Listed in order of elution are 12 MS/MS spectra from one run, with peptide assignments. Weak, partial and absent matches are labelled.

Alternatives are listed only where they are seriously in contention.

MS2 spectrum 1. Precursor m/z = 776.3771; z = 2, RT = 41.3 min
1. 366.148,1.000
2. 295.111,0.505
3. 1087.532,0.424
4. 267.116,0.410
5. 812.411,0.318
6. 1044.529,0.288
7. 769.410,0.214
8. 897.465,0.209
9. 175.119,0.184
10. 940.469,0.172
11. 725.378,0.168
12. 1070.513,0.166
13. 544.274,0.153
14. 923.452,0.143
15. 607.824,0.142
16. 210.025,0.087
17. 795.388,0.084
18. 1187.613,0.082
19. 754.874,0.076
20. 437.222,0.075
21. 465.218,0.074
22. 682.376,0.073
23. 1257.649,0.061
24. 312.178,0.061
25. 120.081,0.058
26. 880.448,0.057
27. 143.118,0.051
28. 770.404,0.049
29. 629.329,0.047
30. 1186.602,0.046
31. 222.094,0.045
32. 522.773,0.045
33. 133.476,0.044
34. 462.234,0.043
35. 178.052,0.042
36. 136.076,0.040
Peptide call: MYAVFQSGGK(carb)QHR
Assignment confidence: 90%
PTMs: carbamylation on K10; Calculated mass: 1550.7412 Da; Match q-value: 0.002
Peak labels:
- 175.119: y1 +R
- 312.178: y2 +H
- 725.378: y6
- 812.411: y7 +S
- 940.469: y8 +Q
- 1087.532: y9 +F
- 544.274: y9^2
- 1186.602: y10 +V
- 1257.649: y11 +A
- 629.329: y11^2
- 295.111: b2 +MY
- 366.148: b3 +A
- 465.218: b4 +V
- 795.388: y7-NH3
- 923.452: y8-NH3
- 1070.513: y9-NH3
- 267.116: a2
- 437.222: a4
- 462.234: int VFQS
- 120.081: imm F
- 136.076: imm Y

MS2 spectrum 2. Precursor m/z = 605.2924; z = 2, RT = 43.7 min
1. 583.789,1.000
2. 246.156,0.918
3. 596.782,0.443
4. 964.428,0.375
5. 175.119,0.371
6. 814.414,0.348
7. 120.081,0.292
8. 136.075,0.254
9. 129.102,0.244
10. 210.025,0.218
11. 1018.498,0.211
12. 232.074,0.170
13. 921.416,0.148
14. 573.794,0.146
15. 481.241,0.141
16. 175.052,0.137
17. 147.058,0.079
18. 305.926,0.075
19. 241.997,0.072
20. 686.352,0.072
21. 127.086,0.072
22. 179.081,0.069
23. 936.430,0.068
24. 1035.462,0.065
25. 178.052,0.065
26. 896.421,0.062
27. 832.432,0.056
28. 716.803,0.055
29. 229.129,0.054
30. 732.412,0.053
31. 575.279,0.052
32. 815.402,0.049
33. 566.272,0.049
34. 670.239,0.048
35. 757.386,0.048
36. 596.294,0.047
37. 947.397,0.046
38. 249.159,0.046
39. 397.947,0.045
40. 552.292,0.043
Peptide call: (carb)-MGFGATRAEAR
Assignment confidence: 40%
Peak labels:
- 175.119: y1 +R
- 246.156: y2 +A
- 175.052: b1 +(carb)-M
- 232.074: b2 +G
- 964.428: b9
- 1035.462: b10 +A
- 229.129: y2-NH3
- 686.352: y6-NH3
- 757.386: y7-NH3
- 814.414: y8-NH3
- 481.241: y9-NH3^2
- 1018.498: y10-NH3
- 947.397: b9-NH3
- 147.058: a1
- 936.430: a9
- 596.294: p-H2O^2
- 596.782: p-NH3^2
- 120.081: imm F

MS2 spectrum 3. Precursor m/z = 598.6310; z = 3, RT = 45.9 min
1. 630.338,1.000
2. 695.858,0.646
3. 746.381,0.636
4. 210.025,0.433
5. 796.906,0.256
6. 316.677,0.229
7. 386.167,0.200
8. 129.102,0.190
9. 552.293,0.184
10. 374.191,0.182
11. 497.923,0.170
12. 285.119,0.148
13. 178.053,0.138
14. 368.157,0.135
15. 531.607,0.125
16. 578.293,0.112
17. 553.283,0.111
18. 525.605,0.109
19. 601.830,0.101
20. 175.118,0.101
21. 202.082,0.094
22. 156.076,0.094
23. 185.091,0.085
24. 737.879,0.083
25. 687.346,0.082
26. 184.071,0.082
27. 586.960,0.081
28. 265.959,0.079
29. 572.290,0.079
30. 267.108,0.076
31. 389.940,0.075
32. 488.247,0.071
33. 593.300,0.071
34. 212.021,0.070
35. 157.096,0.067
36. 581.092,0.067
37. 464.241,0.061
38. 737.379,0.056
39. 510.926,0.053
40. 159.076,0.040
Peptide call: (carb)-GTTTMGVKLDDATRER
Assignment confidence: 85%
PTMs: carbamylation on the N-terminus; Calculated mass: 1792.8738 Da; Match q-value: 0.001
Peak labels:
- 175.118: y1 +R
- 316.677: y5^2
- 374.191: y6^2 +D
- 488.247: y8^2 +LD
- 552.293: y9^2 +K
- 601.830: y10^2 +V
- 630.338: y11^2 +G
- 695.858: y12^2 +M
- 746.381: y13^2 +T
- 497.923: y13^3
- 796.906: y14^2 +T
- 531.607: y14^3
- 202.082: b2 +(carb)-GT
- 687.346: y12-NH3^2
- 737.379: y13-H2O^2
- 184.071: b2-H2O
- 285.119: b3-H2O
- 386.167: b4-H2O
- 129.102: int GV-CO
- 157.096: int GV
- 737.879: y13-H2O^2 13C

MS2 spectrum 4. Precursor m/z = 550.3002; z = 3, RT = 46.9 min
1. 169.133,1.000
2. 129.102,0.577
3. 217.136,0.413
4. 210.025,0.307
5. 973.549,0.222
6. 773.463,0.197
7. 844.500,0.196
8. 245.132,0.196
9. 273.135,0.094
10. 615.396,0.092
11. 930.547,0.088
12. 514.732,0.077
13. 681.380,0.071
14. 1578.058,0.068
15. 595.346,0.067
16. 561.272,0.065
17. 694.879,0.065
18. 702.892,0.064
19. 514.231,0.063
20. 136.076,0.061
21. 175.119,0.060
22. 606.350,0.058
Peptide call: LMATMKEASAGK(carb)LVR
Assignment confidence: 35%
Peak labels:
- 175.119: y1 +R
- 615.396: y5
- 773.463: y7 +SA
- 844.500: y8 +A
- 973.549: y9 +E
- 245.132: b2 +LM
- 217.136: a2

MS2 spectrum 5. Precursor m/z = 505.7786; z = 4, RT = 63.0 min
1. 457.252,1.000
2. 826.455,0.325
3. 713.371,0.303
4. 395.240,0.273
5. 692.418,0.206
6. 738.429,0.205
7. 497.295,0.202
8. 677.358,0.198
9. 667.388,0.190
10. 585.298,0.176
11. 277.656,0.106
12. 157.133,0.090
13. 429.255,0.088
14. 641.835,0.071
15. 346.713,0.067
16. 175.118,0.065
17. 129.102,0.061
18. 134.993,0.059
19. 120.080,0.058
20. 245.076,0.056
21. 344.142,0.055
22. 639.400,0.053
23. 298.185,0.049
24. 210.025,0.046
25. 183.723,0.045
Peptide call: (carb)-RGSLPIALDEVITDGHKR
Assignment confidence: 75%
Peak labels:
- 175.118: y1 +R
- 497.295: y4 +GHK
- 713.371: y6 +TD
- 826.455: y7 +I
- 585.298: y10^2 +DEV
- 641.835: y11^2 +L
- 677.358: y12^2 +A
- 457.252: b4
- 277.656: b5^2 +P
- 667.388: b6 +I
- 738.429: b7 +A
- 429.255: a4
- 245.076: int DE
- 344.142: int DEV

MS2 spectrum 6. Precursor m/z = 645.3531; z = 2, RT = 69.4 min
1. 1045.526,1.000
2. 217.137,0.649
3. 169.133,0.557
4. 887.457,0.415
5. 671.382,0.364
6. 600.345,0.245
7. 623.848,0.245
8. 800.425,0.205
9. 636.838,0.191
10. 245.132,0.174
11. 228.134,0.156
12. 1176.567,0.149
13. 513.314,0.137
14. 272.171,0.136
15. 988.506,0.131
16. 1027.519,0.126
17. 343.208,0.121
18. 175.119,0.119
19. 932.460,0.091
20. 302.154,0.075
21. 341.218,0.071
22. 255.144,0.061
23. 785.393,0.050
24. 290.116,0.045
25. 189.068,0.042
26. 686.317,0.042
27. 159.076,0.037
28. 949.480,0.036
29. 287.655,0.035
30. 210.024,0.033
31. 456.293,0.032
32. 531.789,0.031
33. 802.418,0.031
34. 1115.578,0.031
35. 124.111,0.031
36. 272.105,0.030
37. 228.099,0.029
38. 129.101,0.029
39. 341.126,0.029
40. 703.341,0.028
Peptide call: (carb)-ALLFVENRER
Assignment confidence: 80%
Peak labels:
- 175.119: y1 +R
- 703.341: y5
- 802.418: y6 +V
- 949.480: y7 +F
- 531.789: y8^2 +L
- 228.134: b2 +(carb)-AL
- 341.218: b3 +L
- 1115.578: b9
- 686.317: y5-NH3
- 785.393: y6-NH3
- 932.460: y7-NH3
- 1045.526: y8-NH3
- 636.838: p-NH3^2

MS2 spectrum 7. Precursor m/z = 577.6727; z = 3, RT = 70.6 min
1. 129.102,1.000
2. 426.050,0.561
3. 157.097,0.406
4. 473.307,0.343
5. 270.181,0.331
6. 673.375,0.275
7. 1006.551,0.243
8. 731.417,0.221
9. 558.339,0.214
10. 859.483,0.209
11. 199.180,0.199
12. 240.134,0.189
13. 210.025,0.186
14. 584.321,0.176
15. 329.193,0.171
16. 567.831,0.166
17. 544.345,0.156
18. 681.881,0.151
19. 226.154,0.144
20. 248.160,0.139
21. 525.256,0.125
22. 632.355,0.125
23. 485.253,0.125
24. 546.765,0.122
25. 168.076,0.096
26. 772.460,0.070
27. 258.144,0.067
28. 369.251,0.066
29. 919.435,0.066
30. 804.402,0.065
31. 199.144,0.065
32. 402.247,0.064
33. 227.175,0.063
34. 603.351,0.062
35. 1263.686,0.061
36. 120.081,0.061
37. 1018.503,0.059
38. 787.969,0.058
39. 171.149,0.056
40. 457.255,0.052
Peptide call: (carb)-LIVVEKFSVEAPKTK
Assignment confidence: 85%
PTMs: carbamylation on the N-terminus; Calculated mass: 1729.9978 Da; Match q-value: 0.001
Peak labels:
- 248.160: y2 +TK
- 473.307: y4 +PK
- 544.345: y5 +A
- 673.375: y6 +E
- 772.460: y7 +V
- 859.483: y8 +S
- 1006.551: y9 +F
- 567.831: y10^2 +K
- 1263.686: y11 +E
- 632.355: y11^2
- 681.881: y12^2 +V
- 731.417: y13^2 +V
- 787.969: y14^2 +I
- 157.097: b1 +(carb)-L
- 270.181: b2 +I
- 369.251: b3 +V
- 129.102: a1
- 171.149: int VV-CO
- 199.144: int VV
- 226.154: int PK
- 240.134: int EK-H2O
- 258.144: int EK
- 120.081: imm F

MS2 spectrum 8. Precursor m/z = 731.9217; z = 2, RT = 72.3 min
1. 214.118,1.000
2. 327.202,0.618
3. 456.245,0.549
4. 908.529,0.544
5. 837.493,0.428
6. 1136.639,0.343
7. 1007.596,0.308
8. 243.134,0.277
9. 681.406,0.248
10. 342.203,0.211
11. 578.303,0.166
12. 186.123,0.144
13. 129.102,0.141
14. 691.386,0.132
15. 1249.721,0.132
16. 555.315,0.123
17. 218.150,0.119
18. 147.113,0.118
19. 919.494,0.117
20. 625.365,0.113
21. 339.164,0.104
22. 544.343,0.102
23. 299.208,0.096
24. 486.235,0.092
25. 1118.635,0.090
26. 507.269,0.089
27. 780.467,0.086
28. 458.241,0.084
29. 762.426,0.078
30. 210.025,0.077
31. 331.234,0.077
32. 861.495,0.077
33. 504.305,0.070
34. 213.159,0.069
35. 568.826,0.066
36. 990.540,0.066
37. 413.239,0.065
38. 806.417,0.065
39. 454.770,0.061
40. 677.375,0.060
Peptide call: (carb)-AVLEVAGVHNVLAK
Assignment confidence: 90%
PTMs: carbamylation on the N-terminus; Calculated mass: 1461.8304 Da; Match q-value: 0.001
Peak labels:
- 147.113: y1 +K
- 218.150: y2 +A
- 331.234: y3 +L
- 544.343: y5 +NV
- 681.406: y6 +H
- 780.467: y7 +V
- 837.493: y8 +G
- 908.529: y9 +A
- 454.770: y9^2
- 1007.596: y10 +V
- 504.305: y10^2
- 1136.639: y11 +E
- 568.826: y11^2
- 1249.721: y12 +L
- 625.365: y12^2
- 214.118: b2 +(carb)-AV
- 327.202: b3 +L
- 456.245: b4 +E
- 555.315: b5 +V
- 919.494: b9
- 129.102: y1-H2O
- 1118.635: y11-H2O
- 186.123: a2
- 299.208: a3
- 213.159: int VL
- 243.134: int LE
- 342.203: int VLE
- 413.239: int LEVA

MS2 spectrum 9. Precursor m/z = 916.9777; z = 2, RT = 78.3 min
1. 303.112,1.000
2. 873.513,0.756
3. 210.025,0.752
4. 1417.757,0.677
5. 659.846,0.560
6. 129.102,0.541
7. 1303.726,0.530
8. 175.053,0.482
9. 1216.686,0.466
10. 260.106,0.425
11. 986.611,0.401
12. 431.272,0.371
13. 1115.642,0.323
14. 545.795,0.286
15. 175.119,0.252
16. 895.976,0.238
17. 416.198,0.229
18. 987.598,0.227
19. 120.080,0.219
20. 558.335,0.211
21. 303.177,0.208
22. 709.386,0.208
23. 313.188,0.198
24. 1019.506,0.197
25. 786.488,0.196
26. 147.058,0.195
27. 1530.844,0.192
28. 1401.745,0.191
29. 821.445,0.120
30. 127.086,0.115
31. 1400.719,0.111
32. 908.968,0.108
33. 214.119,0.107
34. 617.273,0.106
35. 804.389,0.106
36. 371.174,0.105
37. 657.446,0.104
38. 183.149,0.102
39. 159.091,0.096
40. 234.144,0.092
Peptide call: (carb)-MQLNSTEISELIKQR
Assignment confidence: 85%
PTMs: carbamylation on the N-terminus; Calculated mass: 1831.9462 Da; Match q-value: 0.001
Peak labels:
- 175.119: y1 +R
- 303.177: y2 +Q
- 431.272: y3 +K
- 657.446: y5 +LI
- 786.488: y6 +E
- 873.513: y7 +S
- 986.611: y8 +I
- 1115.642: y9 +E
- 558.335: y9^2
- 1216.686: y10 +T
- 1303.726: y11 +S
- 1417.757: y12 +N
- 709.386: y12^2
- 1530.844: y13 +L
- 175.053: b1 +(carb)-M
- 303.112: b2 +Q
- 416.198: b3 +L
- 617.273: b5 +NS
- 1400.719: y12-NH3
- 821.445: y14-NH3^2
- 147.058: a1

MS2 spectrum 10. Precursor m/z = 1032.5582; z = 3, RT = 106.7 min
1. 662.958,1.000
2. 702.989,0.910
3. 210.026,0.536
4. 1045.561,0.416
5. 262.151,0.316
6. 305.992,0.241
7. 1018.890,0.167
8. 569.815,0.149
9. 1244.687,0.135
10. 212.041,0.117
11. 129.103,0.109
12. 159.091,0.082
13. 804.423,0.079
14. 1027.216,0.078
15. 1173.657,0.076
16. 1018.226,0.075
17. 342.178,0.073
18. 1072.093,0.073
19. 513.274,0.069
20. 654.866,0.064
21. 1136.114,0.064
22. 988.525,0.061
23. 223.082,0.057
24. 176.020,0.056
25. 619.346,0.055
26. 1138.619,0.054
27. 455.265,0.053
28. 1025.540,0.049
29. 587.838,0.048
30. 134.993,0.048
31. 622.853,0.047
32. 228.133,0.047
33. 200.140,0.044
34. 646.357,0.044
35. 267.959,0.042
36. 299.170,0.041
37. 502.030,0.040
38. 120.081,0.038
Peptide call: (carb)-ALNLQDKQAIVAEVSEVAKGALSAVVADSR
Assignment confidence: 35%
Peak labels:
- 262.151: y2 +SR
- 646.357: y6
- 804.423: y8 +SA
- 1045.561: y11 +GAL
- 1173.657: y12 +K
- 1244.687: y13 +A
- 622.853: y13^2
- 228.133: b2 +(carb)-AL
- 342.178: b3 +N
- 455.265: b4 +L
- 1025.540: b9
- 513.274: b9^2
- 1138.619: b10 +I
- 569.815: b10^2
- 619.346: b11^2 +V
- 654.866: b12^2 +A
- 200.140: a2

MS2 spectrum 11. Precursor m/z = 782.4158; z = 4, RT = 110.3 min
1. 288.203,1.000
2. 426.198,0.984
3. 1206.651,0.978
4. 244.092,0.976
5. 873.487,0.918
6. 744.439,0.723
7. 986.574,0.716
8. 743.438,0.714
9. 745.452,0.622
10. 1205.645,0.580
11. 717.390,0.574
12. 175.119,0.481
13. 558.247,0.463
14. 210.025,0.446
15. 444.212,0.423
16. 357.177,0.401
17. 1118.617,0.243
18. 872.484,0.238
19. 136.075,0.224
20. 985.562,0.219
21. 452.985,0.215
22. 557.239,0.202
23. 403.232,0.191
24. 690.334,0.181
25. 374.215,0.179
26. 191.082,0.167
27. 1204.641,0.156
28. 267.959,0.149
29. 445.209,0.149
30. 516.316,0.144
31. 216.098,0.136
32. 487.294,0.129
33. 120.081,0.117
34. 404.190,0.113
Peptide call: (carb)-FVNILM(ox)VDGKKSTAEAIVYSALETLAQR
Assignment confidence: 25%
Could also be: FVNILM(ox)VDGKK(carb)STAEAIVYSALETLAQR (5%); FVNILM(ox)VDGK(carb)KSTAEAIVYSALETLAQR (5%)
The doubt is over which residue is modified.
Peak labels, taking the likeliest candidate:
- 175.119: y1 +R
- 374.215: y3 +AQ
- 487.294: y4 +L
- 717.390: y6 +ET
- 191.082: b1 +(carb)-F
- 404.190: b3 +VN
- 1205.645: b22^2
- 120.081: imm F
- 136.075: imm Y

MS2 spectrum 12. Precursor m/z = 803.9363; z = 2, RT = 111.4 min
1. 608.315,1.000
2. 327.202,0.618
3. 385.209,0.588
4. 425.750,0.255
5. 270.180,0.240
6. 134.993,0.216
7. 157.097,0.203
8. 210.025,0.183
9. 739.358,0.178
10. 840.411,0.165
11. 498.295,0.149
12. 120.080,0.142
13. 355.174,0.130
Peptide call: (carb)-LIGIDIVTMPGVAGHA
Assignment confidence: 40%
Peak labels:
- 355.174: y4
- 608.315: y7 +PGV
- 739.358: y8 +M
- 840.411: y9 +T
- 157.097: b1 +(carb)-L
- 270.180: b2 +I
- 327.202: b3 +G

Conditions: Digestion protease: trypsin. The data come from Q Exactive Plus.